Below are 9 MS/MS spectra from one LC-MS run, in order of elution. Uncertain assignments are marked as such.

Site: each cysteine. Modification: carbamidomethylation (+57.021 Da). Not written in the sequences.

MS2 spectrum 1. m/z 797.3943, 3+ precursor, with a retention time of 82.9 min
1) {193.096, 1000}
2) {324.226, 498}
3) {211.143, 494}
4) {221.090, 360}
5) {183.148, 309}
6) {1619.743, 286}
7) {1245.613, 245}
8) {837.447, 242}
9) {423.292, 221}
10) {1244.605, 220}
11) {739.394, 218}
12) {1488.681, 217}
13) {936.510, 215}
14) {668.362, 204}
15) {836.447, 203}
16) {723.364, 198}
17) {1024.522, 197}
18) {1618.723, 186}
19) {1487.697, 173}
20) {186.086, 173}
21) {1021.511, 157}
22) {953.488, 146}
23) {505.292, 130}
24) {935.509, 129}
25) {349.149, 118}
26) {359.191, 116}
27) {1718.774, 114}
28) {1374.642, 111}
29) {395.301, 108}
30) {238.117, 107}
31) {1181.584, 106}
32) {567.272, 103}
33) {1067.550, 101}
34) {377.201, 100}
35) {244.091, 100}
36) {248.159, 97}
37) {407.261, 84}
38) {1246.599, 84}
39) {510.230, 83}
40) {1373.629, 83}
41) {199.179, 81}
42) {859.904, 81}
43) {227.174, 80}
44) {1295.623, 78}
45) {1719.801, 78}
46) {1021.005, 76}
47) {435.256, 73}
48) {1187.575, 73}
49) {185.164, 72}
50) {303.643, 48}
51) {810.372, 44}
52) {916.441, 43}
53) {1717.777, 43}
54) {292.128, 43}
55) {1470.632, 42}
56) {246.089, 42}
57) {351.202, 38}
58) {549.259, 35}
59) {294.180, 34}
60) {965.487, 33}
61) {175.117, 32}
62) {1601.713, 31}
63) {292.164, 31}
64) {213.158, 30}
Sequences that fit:
  GYQPLLVMN(+0.98)EGYADVAYKETK | 0.85
Assigned peaks: 248.159 [y2 +TK]; 377.201 [y3 +E]; 505.292 [y4 +K]; 668.362 [y5 +Y]; 739.394 [y6 +A]; 953.488 [y8 +DV]; 1024.522 [y9 +A]; 1187.575 [y10 +Y]; 1244.605 [y11 +G]; 1373.629 [y12 +E]; 1488.681 [y13 +N(+0.98)]; 1619.743 [y14 +M]; 810.372 [y14²⁺]; 1718.774 [y15 +V]; 859.904 [y15²⁺]; 916.441 [y16²⁺ +L]; 1021.511 [y18²⁺ +PL]; 221.090 [b2 +GY]; 349.149 [b3 +Q]; 359.191 [y3-H2O]; 1601.713 [y14-H2O]; 193.096 [a2]; 183.148 [internal PL-CO]; 185.164 [internal LV-CO]; 199.179 [internal LL-CO]; 211.143 [internal PL]; 213.158 [internal LV]; 227.174 [internal LL]; 292.128 [internal YQ]; 292.164 [internal YK]; 324.226 [internal PLL]; 423.292 [internal PLLV]; 1245.613 [y11 iso1]; 1374.642 [y12 iso1]

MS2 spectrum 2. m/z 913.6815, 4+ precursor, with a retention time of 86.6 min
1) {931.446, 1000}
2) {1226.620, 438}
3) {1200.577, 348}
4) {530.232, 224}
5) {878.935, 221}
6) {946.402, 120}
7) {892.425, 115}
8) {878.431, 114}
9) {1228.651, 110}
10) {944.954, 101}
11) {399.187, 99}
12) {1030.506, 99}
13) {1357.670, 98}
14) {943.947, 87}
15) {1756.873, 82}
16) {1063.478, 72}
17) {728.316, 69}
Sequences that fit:
  MSGPNNYVTVGATSATNVMPVSDMPVVPGKDNTDGK isolated at M+1 | 0.40
  MSGPNNYVTVGATSATN(+0.98)VMPVSDMPVVPGKDNTDGK | 0.15
Assigned peaks for the leading candidate: 931.446 [y9]; 1030.506 [y10 +V]; 1226.620 [y12 +PV]; 1357.670 [y13 +M]; 878.431 [y17²⁺]; 943.947 [y18²⁺ +M]; 1063.478 [b10]; 946.402 [b9-H2O]; 399.187 [internal PVSD]; 878.935 [y17²⁺ iso1]

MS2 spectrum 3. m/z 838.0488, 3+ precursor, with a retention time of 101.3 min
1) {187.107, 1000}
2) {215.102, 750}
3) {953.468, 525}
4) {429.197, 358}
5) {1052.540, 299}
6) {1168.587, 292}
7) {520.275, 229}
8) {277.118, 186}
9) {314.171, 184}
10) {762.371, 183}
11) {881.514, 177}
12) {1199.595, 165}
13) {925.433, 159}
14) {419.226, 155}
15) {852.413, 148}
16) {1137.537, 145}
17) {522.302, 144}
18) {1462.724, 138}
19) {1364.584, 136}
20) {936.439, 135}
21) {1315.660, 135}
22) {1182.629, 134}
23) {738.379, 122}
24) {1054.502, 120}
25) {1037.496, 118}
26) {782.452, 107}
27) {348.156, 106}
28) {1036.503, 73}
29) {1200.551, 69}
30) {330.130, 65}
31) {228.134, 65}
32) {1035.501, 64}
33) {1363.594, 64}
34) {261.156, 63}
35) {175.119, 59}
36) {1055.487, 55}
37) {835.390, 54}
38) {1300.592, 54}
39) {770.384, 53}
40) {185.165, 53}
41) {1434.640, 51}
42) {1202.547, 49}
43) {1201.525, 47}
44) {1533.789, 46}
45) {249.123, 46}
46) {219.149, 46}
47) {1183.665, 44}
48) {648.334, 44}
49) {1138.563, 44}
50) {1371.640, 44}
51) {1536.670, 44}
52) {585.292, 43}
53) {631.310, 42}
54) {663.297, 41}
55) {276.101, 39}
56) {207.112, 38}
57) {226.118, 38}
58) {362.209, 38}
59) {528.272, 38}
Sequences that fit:
  DVVDVFEATTAYM(+15.99)QYNQTGTNK isolated at M+1 | 0.98
Assigned peaks: 261.156 [y2 +NK]; 362.209 [y3 +T]; 419.226 [y4 +G]; 520.275 [y5 +T]; 648.334 [y6 +Q]; 762.371 [y7 +N]; 925.433 [y8 +Y]; 1200.551 [y10 +M(+15.99)Q]; 1363.594 [y11 +Y]; 1434.640 [y12 +A]; 215.102 [b2 +DV]; 314.171 [b3 +V]; 429.197 [b4 +D]; 528.272 [b5 +V]; 631.310 [y6-NH3]; 1035.501 [y9-H2O]; 187.107 [a2]; 249.123 [internal FE-CO]; 276.101 [internal M(+15.99)Q]; 277.118 [internal FE]; 348.156 [internal FEA]; 1036.503 [y9-H2O iso1]

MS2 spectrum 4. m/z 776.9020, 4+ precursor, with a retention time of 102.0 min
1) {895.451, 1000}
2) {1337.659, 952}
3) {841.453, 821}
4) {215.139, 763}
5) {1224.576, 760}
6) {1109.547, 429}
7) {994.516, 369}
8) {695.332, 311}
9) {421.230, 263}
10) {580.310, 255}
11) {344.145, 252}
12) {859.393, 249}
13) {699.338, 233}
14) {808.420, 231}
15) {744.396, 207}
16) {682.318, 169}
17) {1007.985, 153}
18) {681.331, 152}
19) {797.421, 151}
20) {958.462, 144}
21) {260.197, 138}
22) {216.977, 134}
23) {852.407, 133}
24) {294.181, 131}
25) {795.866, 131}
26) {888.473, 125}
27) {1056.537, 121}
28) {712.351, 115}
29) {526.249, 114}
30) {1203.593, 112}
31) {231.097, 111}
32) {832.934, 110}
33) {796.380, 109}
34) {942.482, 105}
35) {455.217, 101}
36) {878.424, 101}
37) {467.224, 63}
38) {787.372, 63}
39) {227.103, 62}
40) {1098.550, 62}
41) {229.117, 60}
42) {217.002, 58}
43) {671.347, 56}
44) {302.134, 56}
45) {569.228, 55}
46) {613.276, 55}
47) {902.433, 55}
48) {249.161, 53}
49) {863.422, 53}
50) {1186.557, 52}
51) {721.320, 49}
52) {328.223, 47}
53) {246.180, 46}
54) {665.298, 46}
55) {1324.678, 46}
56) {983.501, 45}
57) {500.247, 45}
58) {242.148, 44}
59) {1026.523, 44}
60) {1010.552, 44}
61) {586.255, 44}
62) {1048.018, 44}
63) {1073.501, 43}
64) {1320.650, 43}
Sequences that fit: no confident match

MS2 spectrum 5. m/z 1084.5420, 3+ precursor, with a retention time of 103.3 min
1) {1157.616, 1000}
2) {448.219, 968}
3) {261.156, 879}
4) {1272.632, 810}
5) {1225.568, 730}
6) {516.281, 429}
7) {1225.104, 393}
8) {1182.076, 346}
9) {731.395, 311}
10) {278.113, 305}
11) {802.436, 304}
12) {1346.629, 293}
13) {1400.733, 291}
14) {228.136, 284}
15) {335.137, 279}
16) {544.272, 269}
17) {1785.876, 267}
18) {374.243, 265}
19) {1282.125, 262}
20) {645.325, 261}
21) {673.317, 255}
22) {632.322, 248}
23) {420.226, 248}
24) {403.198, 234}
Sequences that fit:
  IGYNLELSGDVAAYGQAEKN(+0.98)GANLAVEEINK | 0.90
Assigned peaks: 261.156 [y2 +NK]; 374.243 [y3 +I]; 632.322 [y5 +EE]; 731.395 [y6 +V]; 802.436 [y7 +A]; 1157.616 [y11]; 1272.632 [y12 +N(+0.98)]; 1400.733 [y13 +K]; 1785.876 [y17]; 1225.104 [y24²⁺]; 448.219 [b4]; 544.272 [b5-NH3]; 673.317 [b6-NH3]; 420.226 [a4]; 228.136 [internal NL]; 278.113 [internal YN]; 335.137 [internal GYN]

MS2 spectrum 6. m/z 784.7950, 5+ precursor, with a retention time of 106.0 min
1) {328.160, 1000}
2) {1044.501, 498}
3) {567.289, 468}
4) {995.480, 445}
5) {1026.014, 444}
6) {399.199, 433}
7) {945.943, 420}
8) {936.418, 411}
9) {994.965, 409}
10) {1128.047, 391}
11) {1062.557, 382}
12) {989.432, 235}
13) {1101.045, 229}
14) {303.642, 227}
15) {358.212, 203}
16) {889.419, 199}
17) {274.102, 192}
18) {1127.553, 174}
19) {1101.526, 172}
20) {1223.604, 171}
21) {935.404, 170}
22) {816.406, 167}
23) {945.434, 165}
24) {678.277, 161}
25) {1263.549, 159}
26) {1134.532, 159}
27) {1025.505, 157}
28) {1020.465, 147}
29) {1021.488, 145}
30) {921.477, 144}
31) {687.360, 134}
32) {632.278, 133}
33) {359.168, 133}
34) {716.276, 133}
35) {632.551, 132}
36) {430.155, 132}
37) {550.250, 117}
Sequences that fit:
  LIQQYENMNLINPFIVVDTNHDNSGKNYLEQVR isolated at M+1 | 0.50
Assigned peaks: 921.477 [y7]; 945.434 [y16²⁺]; 994.965 [y17²⁺ +V]; 1044.501 [y18²⁺ +V]; 1101.045 [y19²⁺ +I]; 1020.465 [b8]; 1134.532 [b9 +N]; 936.418 [y16-H2O²⁺]; 358.212 [internal PFI]; 359.168 [internal NPF]; 945.943 [y16²⁺ iso1]

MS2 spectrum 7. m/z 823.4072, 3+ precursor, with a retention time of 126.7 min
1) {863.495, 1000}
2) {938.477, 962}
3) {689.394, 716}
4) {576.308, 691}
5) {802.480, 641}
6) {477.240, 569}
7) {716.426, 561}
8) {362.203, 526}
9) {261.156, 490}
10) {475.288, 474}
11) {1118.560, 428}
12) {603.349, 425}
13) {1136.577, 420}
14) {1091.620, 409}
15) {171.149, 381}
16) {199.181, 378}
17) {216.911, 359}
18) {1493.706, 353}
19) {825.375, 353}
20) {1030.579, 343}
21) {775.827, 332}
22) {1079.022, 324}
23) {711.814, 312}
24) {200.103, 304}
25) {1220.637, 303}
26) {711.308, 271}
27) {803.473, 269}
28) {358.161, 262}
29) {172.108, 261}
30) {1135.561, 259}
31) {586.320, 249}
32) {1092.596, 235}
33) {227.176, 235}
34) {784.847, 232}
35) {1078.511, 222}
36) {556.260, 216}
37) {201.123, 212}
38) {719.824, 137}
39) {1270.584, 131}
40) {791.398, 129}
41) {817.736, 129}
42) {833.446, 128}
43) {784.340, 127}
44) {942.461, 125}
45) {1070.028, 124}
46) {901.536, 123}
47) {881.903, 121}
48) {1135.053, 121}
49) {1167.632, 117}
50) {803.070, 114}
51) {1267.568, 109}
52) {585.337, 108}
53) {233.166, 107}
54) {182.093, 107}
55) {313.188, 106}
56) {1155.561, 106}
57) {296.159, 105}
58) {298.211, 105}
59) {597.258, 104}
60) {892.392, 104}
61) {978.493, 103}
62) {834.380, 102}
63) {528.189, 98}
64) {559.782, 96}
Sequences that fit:
  QALSDAGLSLSEIDEVILVGGSTR with a calcium ion in place of two protons (+37.947 Da) (unlocalised) | 0.40
Assigned peaks: 477.240 [y5]; 576.308 [y6 +V]; 689.394 [y7 +L]; 802.480 [y8 +I]; 901.536 [y9 +V]; 1030.579 [y10 +E]; 1078.511 [y21²⁺]; 1135.053 [y22²⁺ +L]; 200.103 [b2 +QA]; 313.188 [b3 +L]; 1070.028 [y21-NH3²⁺]; 182.093 [b2-H2O]; 296.159 [b3-NH3]; 938.477 [b10-H2O]; 172.108 [a2]; 817.736 [parent-NH3³⁺]; 358.161 [internal IDE]; 1079.022 [y21²⁺ iso1]; 1135.561 [y22²⁺ iso1]

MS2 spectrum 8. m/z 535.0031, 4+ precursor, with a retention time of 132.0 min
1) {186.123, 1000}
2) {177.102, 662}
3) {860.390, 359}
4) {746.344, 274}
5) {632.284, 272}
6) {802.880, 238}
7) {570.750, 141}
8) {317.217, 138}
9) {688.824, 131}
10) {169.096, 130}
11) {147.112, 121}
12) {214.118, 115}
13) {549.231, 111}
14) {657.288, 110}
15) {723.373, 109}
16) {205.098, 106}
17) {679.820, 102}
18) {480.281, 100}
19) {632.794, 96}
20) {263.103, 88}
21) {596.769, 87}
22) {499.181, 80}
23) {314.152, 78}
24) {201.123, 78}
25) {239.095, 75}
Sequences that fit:
  NVGFDIDLANAVFNEYGIK plus a calcium ion in place of two protons (+37.947 Da), site not determined | 0.90
Assigned peaks: 147.112 [y1 +K]; 317.217 [y3 +GI]; 480.281 [y4 +Y]; 596.769 [y10²⁺]; 632.284 [y11²⁺ +A]; 688.824 [y12²⁺ +L]; 746.344 [y13²⁺ +D]; 802.880 [y14²⁺ +I]; 860.390 [y15²⁺ +D]; 214.118 [b2 +NV]; 679.820 [y12-H2O²⁺]; 186.123 [a2]; 177.102 [internal GF-CO]; 205.098 [internal GF]; 263.103 [internal FD]

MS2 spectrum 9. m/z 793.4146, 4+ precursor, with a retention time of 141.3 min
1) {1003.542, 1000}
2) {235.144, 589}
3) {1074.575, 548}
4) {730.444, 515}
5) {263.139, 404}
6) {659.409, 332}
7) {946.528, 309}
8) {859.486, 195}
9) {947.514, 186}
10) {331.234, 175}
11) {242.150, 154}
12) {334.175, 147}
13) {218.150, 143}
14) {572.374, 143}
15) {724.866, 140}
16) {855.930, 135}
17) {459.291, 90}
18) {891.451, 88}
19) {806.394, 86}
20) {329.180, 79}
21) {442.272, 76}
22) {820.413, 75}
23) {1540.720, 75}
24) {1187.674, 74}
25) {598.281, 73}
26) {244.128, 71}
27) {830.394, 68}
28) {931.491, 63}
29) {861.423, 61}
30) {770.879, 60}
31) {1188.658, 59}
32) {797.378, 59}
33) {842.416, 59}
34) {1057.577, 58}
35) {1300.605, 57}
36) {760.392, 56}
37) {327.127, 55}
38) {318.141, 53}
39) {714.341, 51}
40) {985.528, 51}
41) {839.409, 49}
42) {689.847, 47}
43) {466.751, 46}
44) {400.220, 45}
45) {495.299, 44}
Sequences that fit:
  VYATYTQEQ(+0.98)VDKIVAAMALAGSEASLQLAK | 0.50
  VYATYTQ(+0.98)EQVDKIVAAMALAGSEASLQLAK | 0.45
Assigned peaks for the leading candidate: 218.150 [y2 +AK]; 331.234 [y3 +L]; 459.291 [y4 +Q]; 572.374 [y5 +L]; 659.409 [y6 +S]; 730.444 [y7 +A]; 859.486 [y8 +E]; 946.528 [y9 +S]; 1003.542 [y10 +G]; 1074.575 [y11 +A]; 1187.674 [y12 +L]; 263.139 [b2 +VY]; 334.175 [b3 +A]; 598.281 [b5 +TY]; 714.341 [b12²⁺]; 770.879 [b13²⁺ +I]; 820.413 [b14²⁺ +V]; 855.930 [b15²⁺ +A]; 891.451 [b16²⁺ +A]; 985.528 [y10-H2O]; 235.144 [a2]; 242.150 [internal LQ]; 244.128 [internal DK]; 329.180 [internal SLQ]; 400.220 [internal ASLQ]

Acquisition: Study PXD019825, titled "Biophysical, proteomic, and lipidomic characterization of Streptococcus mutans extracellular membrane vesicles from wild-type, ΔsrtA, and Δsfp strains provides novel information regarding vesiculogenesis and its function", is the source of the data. Organism: Streptococcus mutans serotype C. Sample details: material: cytoplasmic membrane; medium: Terleckyj defined medium; genotype: srtA deletion. The protein sample was treated with trypsin for digestion. The peptides were measured on Q Exactive HF.